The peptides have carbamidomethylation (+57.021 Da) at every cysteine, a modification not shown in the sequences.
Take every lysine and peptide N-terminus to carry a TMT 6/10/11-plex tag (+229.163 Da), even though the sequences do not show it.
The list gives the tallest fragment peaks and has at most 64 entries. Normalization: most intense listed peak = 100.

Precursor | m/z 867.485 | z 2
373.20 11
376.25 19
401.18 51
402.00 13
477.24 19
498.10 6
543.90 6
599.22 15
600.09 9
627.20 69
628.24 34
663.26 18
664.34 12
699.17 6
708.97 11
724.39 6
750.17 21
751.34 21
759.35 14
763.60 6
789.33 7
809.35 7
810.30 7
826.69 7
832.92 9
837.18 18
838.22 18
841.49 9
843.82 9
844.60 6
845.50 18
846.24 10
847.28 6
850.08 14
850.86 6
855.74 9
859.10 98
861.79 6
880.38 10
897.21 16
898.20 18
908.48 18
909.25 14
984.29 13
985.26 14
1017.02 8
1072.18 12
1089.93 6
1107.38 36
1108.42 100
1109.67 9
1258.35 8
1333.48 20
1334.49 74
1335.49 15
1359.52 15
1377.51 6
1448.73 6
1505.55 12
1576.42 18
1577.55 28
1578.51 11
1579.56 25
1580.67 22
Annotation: [(376.25, "y1 +K"), (477.24, "y2 +T"), (663.26, "y3 +W"), (750.17, "y4 +S"), (897.21, "y5 +F"), (1107.38, "y7 +PI"), (1333.48, "y9 +PE"), (401.18, "b2 +GN"), (498.10, "b3 +P"), (627.20, "b4 +E"), (837.18, "b6 +PI"), (984.29, "b7 +F"), (880.38, "y5-NH3"), (373.20, "a2"), (599.22, "a4"), (809.35, "a6"), (859.10, "parent-NH3^2+"), (402.00, "b2 isotope"), (628.24, "b4 isotope")]
Proposed sequence: GNPEPIFSWTK
ID confidence: 99%
Other possibilities: none found
Chemical formula: C76[13C]8H126N16[15N]2O21
Calculated mass: 1732.9554 Da
Explained intensity: 42%
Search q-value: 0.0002
Source protein: Neural cell adhesion molecule L1-like protein (Chl1, P70232)
Protein positions: 61-71
Organism: Mus musculus
Measured neutral mass: 1732.955 Da
Order not fixed by the main ion series: G1-N2, P5-I6

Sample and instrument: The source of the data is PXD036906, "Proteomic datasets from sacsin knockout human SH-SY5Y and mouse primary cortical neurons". The sample under study is from Mus musculus. Enzyme: trypsin. These are CID spectra. MS2 resolution: low (0.5 m/z tolerance).